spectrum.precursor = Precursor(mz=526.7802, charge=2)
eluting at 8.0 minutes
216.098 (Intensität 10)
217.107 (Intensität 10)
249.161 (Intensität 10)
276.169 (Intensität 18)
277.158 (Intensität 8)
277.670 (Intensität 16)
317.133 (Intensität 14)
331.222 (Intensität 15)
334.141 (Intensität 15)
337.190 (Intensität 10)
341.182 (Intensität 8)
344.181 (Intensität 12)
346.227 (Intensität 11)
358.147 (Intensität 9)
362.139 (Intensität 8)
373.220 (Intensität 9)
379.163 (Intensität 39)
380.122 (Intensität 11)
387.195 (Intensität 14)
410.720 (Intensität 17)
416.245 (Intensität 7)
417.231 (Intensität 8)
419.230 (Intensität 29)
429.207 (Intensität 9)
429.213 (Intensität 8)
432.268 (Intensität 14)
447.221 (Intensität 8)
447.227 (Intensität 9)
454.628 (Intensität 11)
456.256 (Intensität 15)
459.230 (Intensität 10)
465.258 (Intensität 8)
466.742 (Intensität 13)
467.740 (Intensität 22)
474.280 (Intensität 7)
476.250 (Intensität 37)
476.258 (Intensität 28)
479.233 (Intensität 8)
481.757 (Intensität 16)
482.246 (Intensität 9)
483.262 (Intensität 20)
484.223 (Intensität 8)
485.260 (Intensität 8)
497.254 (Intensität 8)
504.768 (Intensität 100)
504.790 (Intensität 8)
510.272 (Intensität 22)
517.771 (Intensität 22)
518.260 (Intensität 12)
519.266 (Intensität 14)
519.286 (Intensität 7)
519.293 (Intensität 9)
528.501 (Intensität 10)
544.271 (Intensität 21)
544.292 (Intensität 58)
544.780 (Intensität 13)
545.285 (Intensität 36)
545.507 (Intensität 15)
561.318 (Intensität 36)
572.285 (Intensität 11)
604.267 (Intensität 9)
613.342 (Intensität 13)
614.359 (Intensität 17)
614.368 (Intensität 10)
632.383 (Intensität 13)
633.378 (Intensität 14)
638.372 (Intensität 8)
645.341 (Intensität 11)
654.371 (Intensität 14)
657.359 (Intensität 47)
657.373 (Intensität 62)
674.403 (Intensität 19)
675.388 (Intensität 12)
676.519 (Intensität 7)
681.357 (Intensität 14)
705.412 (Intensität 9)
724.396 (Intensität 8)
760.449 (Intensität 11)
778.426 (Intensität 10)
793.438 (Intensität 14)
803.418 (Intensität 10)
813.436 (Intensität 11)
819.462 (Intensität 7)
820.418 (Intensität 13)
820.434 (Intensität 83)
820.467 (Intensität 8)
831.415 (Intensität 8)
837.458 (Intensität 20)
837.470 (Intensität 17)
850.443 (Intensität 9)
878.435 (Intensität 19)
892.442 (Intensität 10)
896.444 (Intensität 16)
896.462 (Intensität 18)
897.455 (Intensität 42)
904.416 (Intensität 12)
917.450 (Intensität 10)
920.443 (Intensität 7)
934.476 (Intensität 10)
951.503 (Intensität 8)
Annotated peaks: 331.222 is y2+ | 432.268 is y3+ | 561.318 is y4+ | 674.403 is y5+ | 837.458 is y6+ | 419.230 is y6++ | 951.503 is y7+ | 476.258 is y7++ | 216.098 is b2+ | 379.163 is b3+ | 878.435 is b7+ | 544.292 is y4-NH3+ | 657.373 is y5-NH3+ | 819.462 is y6-H2O+ | 820.434 is y6-NH3+ | 410.720 is y6-NH3++ | 934.476 is y7-NH3+ | 467.740 is y7-NH3++ | 362.139 is b3-NH3+ | 604.267 is b5-NH3+ | 850.443 is a7+ | 517.771 is parent-H2O++ | 518.260 is parent-NH3++ | 344.181 is internal-LET
Possible peptides:
* TNYLETRR (99%)
Mods: none; Calculated mass: 1051.5411 Da; Share of listed intensity explained: 35%; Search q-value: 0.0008; Protein's organism: Mus musculus; Observed mass: 1051.546 Da

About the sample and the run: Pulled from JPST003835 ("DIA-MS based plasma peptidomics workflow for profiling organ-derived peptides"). Source organism: Mus musculus. Sample details: material: liver; extract: endogenous peptide extract. The peptides were not produced by a protease digestion step. MS instrument: timsTOF HT.